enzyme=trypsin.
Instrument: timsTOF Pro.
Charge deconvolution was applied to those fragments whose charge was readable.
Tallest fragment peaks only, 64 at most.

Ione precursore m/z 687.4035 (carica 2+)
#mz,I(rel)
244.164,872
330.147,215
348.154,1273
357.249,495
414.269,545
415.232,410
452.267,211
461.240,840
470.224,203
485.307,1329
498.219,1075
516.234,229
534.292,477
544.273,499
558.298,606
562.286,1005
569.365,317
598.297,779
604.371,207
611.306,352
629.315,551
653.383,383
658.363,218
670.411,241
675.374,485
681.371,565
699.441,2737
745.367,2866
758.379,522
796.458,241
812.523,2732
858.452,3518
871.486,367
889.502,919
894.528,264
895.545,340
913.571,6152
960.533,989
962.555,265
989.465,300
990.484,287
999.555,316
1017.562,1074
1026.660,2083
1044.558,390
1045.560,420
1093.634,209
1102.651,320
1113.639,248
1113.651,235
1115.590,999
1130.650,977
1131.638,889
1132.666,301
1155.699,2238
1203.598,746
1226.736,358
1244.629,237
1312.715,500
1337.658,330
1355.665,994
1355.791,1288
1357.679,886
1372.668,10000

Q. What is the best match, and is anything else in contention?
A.
1) FAELTLK[hydroxyisobutyryl]AGIPK (0.90)

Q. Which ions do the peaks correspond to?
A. 244.164 y2+ | 330.147 b3-H2O+ | 348.154 b3+ | 357.249 y3+ | 414.269 y4+ | 461.240 b4+ | 485.307 y5+ | 534.292 a5+ | 544.273 b5-H2O+ | 562.286 b5+ | 675.374 b6+ | 699.441 y6+ | 812.523 y7+ | 871.486 b7-H2O+ | 889.502 b7+ | 913.571 y8+ | 960.533 b8+ | 999.555 b9-H2O+ | 1017.562 b9+ | 1026.660 y9+ | 1102.651 a10+ | 1130.650 b10+ | 1155.699 y10+ | 1226.736 y11+

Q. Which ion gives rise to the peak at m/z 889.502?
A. The ion b7+ gives the peak at m/z 889.502; it corresponds to the first 7 residues (FAELTLK), charge 1+.

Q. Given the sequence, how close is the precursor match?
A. The calculated m/z comes out at 687.4056, for an error of -3.0 ppm.